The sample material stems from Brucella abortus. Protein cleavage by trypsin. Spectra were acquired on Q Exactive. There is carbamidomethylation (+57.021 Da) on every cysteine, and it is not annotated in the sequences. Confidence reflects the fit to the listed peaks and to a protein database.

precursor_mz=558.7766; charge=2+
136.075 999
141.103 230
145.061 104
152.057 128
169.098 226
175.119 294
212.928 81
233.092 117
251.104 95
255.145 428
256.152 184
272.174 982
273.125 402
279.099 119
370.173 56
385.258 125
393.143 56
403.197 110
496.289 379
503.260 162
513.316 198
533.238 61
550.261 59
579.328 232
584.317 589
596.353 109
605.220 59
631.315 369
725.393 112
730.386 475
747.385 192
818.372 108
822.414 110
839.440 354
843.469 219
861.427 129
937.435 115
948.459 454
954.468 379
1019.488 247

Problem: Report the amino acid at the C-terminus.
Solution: R = arginine.

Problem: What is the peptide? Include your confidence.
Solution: PASNYPSQPR
Probability: 0.99
Could also be: none close

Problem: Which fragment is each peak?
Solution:
- Imm-Y, 136.075
- a(2), 141.103
- b(2), 169.098
- y(1), 175.119
- y(2)-NH3, 255.145
- y(2), 272.174
- b(4), 370.173
- b(5), 533.238
- parent-NH3++, 550.261
- y(5), 584.317
- y(6), 747.385
- y(7), 861.427
- y(8), 948.459
- y(9), 1019.488